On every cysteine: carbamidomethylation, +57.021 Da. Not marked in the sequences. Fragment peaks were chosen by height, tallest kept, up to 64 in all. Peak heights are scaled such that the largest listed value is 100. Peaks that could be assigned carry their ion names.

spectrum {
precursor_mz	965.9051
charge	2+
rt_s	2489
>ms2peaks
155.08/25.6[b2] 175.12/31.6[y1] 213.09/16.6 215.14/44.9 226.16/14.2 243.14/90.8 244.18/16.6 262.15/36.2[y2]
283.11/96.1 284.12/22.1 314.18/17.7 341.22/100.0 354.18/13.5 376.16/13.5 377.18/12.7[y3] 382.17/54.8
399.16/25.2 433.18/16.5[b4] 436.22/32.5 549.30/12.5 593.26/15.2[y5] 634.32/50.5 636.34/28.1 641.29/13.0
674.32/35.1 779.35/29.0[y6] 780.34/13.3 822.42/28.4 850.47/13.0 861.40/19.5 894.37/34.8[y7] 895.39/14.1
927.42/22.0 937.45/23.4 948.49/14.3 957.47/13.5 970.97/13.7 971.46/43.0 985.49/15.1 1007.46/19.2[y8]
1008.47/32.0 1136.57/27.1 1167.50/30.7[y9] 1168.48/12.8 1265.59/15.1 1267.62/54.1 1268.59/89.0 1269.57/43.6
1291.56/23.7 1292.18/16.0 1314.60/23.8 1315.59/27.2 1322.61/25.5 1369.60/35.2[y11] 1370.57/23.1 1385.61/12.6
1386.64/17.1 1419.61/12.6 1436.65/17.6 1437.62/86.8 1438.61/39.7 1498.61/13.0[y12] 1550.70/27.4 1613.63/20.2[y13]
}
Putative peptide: GPYDETTCIDWTDDSR (fairly high, 90%)
Chemical formula: C80H115N21O33S | Explained intensity: 17% | Bonds covered: 12 of 15 | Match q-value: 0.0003 | From protein: Periodic tryptophan protein 2 homolog (PWP2, Q15269)

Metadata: Sample species: Homo sapiens. Conditions of this sample: strain: HK-2; material: cells; treatment: sodium oxalate. The proteins were cleaved with trypsin. Instrument = Q Exactive; fragmentation = HCD.